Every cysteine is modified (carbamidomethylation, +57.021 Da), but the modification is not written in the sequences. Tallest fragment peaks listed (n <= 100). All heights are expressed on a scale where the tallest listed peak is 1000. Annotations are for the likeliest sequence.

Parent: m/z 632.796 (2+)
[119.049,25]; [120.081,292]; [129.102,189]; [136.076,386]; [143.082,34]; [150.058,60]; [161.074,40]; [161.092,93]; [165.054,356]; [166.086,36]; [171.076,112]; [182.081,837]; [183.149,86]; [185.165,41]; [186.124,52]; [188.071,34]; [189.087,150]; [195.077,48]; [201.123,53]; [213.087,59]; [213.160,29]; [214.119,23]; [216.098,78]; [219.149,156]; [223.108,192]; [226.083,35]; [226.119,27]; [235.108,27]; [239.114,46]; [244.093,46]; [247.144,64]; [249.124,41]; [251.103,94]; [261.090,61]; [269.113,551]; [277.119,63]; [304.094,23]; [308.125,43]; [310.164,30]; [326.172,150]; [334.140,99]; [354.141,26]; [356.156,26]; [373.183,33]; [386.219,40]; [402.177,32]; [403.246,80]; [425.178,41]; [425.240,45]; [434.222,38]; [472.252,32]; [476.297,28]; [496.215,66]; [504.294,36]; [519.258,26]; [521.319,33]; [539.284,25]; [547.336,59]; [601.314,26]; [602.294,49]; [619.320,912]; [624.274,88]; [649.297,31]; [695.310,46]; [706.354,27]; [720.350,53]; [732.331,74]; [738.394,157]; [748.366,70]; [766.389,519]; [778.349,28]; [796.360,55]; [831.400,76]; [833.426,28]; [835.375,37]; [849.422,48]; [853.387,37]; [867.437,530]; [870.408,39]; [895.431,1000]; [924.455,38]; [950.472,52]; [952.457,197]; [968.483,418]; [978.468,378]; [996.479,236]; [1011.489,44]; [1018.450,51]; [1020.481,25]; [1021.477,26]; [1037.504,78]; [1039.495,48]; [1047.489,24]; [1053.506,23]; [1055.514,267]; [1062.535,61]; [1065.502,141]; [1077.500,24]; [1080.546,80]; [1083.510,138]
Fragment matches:
182.08 y1
269.11 y2
1018.45 y8
247.14 b2
403.25 b3
504.29 b4
619.32 b5
310.16 b5^2+
766.39 b6
895.43 b7
996.48 b8
1083.51 b9
251.10 y2-H2O
386.22 b3-NH3
601.31 b5-H2O
602.29 b5-NH3
978.47 b8-H2O
1065.50 b9-H2O
219.15 a2
476.30 a4
738.39 a6
867.44 a7
968.48 a8
1055.51 a9
161.09 int. TS-CO
171.08 int. TS-H2O
189.09 int. TS
249.12 int. FE-CO
277.12 int. FE
373.18 int. RTD
472.25 int. VRTD
120.08 imm F
136.08 imm Y
Peptide call: FVRTDFETSY
How sure: confident
Close rivals: none found
Modifications: none
Elemental formula: C58H81N13O19
Monoisotopic mass: 1263.5772 Da
Share of listed intensity explained: 67%
Bonds covered: 8 of 9
Protein match: DnaJ homolog subfamily B member 1 (dnj-1, Q17438)
Organism: Caenorhabditis elegans
Measured neutral mass: 1263.577 Da
Order not fixed by the main ion series: F1-V2

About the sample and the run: The biological material was derived from Caenorhabditis elegans. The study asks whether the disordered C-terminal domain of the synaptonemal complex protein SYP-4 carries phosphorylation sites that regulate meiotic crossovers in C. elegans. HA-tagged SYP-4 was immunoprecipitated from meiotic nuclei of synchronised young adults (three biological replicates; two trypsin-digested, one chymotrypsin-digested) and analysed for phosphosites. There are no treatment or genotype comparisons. Sample conditions: strain: syp-4::ha(ie29); gfp::cosa-1(meIs8); genotype: HA-tagged SYP-4, GFP-tagged COSA-1; material: meiotic nuclei from germline; time: young adult (48 hours after L1); medium: peptone-enriched nematode growth medium with E. coli OP50; treatment: bait: anti-HA antibody (SYP-4::HA); extract: anti-HA immunoprecipitation, in-gel digestion. Proteolytic enzyme: chymotrypsin.